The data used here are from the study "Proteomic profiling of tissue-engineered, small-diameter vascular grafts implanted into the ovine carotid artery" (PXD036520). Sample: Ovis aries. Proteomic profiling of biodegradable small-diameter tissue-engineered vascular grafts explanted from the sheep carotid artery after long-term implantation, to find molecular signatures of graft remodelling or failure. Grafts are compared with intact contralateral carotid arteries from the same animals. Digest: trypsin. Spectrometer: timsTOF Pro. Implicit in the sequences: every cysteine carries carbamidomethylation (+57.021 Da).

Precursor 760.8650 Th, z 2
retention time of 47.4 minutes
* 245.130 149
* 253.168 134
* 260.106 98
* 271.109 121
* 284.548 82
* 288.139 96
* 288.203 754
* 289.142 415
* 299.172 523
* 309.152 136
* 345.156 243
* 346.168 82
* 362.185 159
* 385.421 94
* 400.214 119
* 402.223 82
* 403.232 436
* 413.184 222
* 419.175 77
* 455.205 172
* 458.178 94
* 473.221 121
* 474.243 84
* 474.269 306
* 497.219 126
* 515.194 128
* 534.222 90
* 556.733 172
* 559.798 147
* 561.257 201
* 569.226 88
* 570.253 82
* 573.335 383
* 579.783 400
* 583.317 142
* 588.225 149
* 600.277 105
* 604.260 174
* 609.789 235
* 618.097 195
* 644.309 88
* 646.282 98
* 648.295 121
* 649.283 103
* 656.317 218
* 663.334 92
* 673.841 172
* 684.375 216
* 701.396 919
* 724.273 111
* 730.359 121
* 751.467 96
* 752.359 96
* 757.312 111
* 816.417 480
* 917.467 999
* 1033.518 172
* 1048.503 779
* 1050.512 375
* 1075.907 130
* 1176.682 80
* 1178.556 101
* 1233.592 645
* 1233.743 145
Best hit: [Carbamyl]-MLGQMTDQVADLR
Conf.: likely, 80%
Peak assignments: 288.203 y2, 403.232 y3, 474.269 y4, 573.335 y5, 701.396 y6, 816.417 y7, 917.467 y8, 1048.503 y9, 1233.592 y11, 673.841 y12++, 288.139 b2, 345.156 b3, 473.221 b4, 604.260 b5, 684.375 y6-NH3, 579.783 y10-H2O++, 455.205 b4-H2O, 752.359 parent-NH3++, 260.106 internal-QM, 299.172 internal-LGQ